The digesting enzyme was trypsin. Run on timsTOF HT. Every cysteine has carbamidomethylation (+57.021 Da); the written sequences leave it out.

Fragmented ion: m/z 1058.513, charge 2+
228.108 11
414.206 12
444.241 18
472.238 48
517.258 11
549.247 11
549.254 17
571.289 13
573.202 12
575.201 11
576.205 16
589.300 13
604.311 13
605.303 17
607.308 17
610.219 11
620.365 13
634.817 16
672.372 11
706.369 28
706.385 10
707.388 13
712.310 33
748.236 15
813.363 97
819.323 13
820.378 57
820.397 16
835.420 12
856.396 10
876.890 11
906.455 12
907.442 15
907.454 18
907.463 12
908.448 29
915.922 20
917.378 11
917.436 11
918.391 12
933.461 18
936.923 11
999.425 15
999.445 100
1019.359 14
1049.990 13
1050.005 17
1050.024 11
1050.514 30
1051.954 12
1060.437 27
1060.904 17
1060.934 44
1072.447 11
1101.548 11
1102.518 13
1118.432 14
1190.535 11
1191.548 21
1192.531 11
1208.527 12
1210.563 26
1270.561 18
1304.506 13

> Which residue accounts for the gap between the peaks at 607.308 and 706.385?
The residue mass of valine (V) is 99.068, which matches the gap of 99.077.

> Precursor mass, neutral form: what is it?
2115.011 Da, from (m/z − 1.00728) × 2.

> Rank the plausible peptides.
TAIASYVEANYISESDNLR (confidence 99%)

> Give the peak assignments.
444.241 b5, 589.300 b6-H2O, 604.311 y5, 607.308 b6, 706.385 b7, 820.378 y7, 835.420 b8, 906.455 b9, 907.463 b9 iso1, 915.922 y16++, 933.461 y8, 1050.005 p-NH3++, 1050.514 p-NH3++ iso1, 1210.563 y10

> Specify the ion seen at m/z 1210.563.
The ion y10 accounts for m/z 1210.563: the last 10 residues (NYISESDNLR), charge 1+.

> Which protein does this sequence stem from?
Geranylgeranyl transferase type II subunit beta (NEF87_000995, A0ABY6HMH2), residues 234 to 252.

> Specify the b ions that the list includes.
b5, b6, b7, b8 and b9.